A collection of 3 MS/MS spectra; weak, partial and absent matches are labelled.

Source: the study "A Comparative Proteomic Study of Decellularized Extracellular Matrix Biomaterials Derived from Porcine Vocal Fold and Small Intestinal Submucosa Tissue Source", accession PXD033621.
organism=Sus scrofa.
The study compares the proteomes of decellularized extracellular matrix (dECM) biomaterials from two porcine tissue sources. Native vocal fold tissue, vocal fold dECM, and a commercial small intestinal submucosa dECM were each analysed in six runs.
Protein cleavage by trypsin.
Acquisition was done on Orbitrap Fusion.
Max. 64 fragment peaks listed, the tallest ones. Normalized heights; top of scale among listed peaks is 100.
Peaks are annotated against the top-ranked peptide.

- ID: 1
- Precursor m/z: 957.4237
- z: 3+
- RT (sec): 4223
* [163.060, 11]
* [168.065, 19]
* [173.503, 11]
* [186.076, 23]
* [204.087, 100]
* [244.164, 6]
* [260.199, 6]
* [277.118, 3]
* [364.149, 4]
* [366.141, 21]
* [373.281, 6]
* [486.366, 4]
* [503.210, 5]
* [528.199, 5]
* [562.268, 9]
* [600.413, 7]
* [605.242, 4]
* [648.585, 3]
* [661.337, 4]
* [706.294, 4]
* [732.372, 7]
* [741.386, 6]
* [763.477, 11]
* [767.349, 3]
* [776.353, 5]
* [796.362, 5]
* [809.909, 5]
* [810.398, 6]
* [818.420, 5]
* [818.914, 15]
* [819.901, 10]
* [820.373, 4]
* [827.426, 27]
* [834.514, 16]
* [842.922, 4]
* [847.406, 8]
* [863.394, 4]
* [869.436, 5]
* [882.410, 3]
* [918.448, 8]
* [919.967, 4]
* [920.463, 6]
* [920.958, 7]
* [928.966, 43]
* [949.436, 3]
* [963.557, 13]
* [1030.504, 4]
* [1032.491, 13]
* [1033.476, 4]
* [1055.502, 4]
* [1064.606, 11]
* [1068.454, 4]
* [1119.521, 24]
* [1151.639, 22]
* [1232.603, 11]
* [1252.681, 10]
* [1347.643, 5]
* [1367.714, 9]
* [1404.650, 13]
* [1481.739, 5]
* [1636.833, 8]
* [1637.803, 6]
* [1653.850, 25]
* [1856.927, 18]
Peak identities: 260.199 [y2 +LK]; 373.281 [y3 +L]; 486.366 [y4 +L]; 600.413 [y5 +N]; 763.477 [y6 +Y]; 834.514 [y7 +A]; 963.557 [y8 +E]; 1064.606 [y9 +T]; 1151.639 [y10 +S]; 1252.681 [y11 +T]; 1367.714 [y12 +D]; 741.386 [y13 2+ +N]; 503.210 [b5]; 732.372 [y13-H2O 2+]; 168.065 [HexNAc-2H2O]; 186.076 [HexNAc-H2O]; 204.087 [HexNAc]; 366.141 [HexHexNAc]; 528.199 [Hex2HexNAc]; 827.426 [Y0 2+]; 928.966 [Y1 2+]; 1030.504 [Y2 2+]; 1653.850 [Y0]; 1856.927 [Y1]
Candidates:
#1 TAN(+1216.42)DTSTEAYNLLLK (fairly high, 90%)

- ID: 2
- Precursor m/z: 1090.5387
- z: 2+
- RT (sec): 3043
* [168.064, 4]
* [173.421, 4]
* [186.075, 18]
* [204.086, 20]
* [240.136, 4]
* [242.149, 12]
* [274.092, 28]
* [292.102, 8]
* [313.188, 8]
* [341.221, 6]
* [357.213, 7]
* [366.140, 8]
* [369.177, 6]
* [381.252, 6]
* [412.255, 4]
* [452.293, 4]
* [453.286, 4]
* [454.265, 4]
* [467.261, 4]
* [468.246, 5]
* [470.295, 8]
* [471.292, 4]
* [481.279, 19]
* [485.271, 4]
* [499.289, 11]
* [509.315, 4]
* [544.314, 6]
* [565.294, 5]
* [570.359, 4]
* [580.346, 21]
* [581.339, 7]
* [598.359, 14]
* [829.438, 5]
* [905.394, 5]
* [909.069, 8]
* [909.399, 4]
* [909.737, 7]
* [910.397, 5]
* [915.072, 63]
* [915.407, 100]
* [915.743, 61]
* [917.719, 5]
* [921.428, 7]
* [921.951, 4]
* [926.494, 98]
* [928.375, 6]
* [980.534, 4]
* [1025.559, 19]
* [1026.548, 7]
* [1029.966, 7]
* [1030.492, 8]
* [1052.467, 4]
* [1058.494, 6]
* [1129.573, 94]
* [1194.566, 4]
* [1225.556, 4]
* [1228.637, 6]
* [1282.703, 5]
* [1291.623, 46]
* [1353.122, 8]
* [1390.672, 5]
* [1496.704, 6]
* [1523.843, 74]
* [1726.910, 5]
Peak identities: 544.314 [y6]; 829.438 [y9 +PTS]; 926.494 [y10 +P]; 1025.559 [y11 +V]; 1282.703 [y14 +ASV]; 242.149 [b2 +LQ]; 313.188 [b3 +A]; 499.289 [b5 +SV]; 598.359 [b6 +V]; 980.534 [b10]; 481.279 [b5-H2O]; 580.346 [b6-H2O]; 581.339 [b6-NH3]; 471.292 [a5]; 570.359 [a6]; 168.064 [HexNAc-2H2O]; 186.075 [HexNAc-H2O]; 204.086 [HexNAc]; 274.092 [NeuAc-H2O]; 292.102 [NeuAc]; 366.140 [HexHexNAc]; 1523.843 [Y0]; 1726.910 [Y1]; 357.213 [ASVV internal]
Candidates:
#1 LQASVVPPTSPGVSGK plus O-linked sugar of composition HexNAc1Hex1NeuAc1 (+656.228 Da), site not determined (fairly high, 90%)

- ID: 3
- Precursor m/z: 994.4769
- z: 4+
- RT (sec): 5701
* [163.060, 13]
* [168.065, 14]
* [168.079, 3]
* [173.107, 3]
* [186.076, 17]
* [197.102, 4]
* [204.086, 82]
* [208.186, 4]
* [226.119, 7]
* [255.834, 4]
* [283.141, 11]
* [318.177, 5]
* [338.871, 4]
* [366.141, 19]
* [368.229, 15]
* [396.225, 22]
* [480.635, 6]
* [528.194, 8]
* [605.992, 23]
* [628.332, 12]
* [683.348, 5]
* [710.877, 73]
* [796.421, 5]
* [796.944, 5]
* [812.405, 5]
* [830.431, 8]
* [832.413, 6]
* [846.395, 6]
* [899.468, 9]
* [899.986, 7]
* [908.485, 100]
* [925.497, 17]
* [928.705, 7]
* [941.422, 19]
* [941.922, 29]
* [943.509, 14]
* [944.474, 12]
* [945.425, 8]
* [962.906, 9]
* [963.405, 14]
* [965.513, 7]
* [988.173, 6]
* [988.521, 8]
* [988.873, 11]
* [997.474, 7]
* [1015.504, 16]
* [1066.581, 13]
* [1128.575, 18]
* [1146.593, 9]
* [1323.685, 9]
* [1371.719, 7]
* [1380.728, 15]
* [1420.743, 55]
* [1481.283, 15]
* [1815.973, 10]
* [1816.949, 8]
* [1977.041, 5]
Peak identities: nothing assigned
Candidates: unidentified